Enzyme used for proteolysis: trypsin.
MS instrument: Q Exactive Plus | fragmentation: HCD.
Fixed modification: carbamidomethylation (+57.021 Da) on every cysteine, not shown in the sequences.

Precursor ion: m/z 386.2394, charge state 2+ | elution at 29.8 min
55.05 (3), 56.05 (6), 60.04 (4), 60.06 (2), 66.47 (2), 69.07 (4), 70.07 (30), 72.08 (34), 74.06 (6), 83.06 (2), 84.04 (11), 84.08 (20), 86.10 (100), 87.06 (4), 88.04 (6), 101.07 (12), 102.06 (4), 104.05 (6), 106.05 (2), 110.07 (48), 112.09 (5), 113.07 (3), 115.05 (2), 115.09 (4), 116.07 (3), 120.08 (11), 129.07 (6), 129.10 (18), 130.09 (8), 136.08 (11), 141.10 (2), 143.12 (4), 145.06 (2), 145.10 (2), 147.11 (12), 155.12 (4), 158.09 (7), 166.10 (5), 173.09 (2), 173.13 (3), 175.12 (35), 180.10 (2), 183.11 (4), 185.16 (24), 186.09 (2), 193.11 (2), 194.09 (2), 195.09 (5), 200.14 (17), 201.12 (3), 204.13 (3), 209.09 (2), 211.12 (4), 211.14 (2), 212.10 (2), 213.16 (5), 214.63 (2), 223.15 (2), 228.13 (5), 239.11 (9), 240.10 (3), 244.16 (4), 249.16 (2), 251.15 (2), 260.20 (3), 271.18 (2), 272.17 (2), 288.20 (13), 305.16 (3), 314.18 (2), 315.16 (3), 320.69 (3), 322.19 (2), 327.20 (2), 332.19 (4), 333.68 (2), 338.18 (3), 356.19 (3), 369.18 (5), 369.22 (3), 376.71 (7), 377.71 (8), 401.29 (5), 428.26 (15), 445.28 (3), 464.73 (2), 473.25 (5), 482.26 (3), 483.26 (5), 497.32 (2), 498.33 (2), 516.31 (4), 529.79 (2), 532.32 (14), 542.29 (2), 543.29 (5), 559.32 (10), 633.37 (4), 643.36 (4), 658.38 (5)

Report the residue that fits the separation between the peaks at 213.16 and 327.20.
Difference 114.04, in line with asparagine (N) (residue mass 114.04).

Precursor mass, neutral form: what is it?
770.464 Da, which is the difference m/z − 1.00728 multiplied by 2.

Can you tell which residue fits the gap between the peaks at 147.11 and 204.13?
A gap of 57.02 fits glycine (G), residue mass 57.02.

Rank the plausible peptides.
IVNLQGK - 99%

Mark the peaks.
{"imm. V": 72.08, "imm. Q-NH3": 84.04, "imm. K-NH3": 84.08, "imm. L/I": 86.10, "imm. N": 87.06, "imm. Q": 101.07, "y1-H2O": 129.10, "y1-NH3": 130.09, "y1": 147.11, "a2": 185.16, "y2": 204.13, "b2": 213.16, "y3-H2O": 314.18, "y3-NH3": 315.16, "b3": 327.20, "y3": 332.19, "internal NLQ": 356.19, "y4": 445.28, "y5-NH3": 542.29, "y5": 559.32, "y6": 658.38}

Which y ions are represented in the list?
y1, y2, y3, y4, y5 and y6.

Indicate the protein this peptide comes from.
Mitogen-activated protein kinase kinase kinase kinase 5 (Map4k5, Q8BPM2), residues 750 to 756.